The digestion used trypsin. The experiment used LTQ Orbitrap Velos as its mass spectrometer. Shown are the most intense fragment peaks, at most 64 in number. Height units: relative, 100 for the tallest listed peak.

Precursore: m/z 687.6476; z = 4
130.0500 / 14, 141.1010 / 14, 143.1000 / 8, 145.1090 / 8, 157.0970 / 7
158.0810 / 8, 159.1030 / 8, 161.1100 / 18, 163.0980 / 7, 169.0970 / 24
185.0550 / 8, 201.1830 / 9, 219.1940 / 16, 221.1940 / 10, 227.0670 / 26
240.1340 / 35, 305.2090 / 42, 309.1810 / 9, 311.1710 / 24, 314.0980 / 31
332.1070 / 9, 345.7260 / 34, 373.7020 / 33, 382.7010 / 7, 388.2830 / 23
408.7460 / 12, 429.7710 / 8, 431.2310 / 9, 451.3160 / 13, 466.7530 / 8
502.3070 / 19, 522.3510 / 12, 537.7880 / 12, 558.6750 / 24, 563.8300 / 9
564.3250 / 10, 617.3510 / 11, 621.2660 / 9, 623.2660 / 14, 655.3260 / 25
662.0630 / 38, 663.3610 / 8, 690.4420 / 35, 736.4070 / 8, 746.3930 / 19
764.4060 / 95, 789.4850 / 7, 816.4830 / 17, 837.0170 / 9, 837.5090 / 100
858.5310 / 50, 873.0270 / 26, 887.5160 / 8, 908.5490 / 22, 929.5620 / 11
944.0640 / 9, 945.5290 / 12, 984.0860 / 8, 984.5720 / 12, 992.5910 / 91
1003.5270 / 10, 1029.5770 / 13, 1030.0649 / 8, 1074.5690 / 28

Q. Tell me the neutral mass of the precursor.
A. 2746.561 Da; that is (m/z − 1.00728) times 4.

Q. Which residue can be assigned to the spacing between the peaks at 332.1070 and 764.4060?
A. It works out to 432.2990, which fits lysine (K) with an iTRAQ 8-plex tag (residue mass 432.3003).

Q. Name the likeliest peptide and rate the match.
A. {"(+42.01)-SDSK(+304.21)PAAAPTNK(+304.21)APAPAAK(+304.21)": "secure"}

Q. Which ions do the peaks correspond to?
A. b(1)+ = 130.0500, int(PA-CO) = 141.1010, int(PA) = 169.0970, b(2)-H2O+ = 227.0670, int(PAA) = 240.1340, intact tag = 305.2090, int(PAAA) = 311.1710, b(3)-H2O+ = 314.0980, b(3)+ = 332.1070, y(4)++ = 345.7260, b(4)-H2O++ = 373.7020, y(6)++ = 429.7710, b(5)++ = 431.2310, y(1)+ = 451.3160, b(6)++ = 466.7530, y(2)+ = 522.3510, b(8)++ = 537.7880, y(11)+++ = 558.6750, y(15)+++ = 662.0630, y(4)+ = 690.4420, a(4)+ = 736.4070, b(4)-H2O+ = 746.3930, b(4)+ = 764.4060, int(PTNK(+304.21)A) = 816.4830, y(11)++ = 837.5090, y(6)+ = 858.5310, y(12)++ = 873.0270, y(13)++ = 908.5490, y(7)+ = 929.5620, y(14)++ = 944.0640, b(13)++ = 945.5290, y(15)-NH3++ = 984.0860, y(15)++ = 992.5910, b(7)+ = 1003.5270, b(15)++ = 1029.5770, b(8)+ = 1074.5690

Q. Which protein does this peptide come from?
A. Uncharacterized protein (PTTT1_LOCUS41181, A0A8J9SFN4), residues 2 to 20.

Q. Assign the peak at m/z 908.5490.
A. The peak at m/z 908.5490 is assigned to y(13)++, which represents the last 13 residues (AAPTNKAPAPAAK), charge 2+.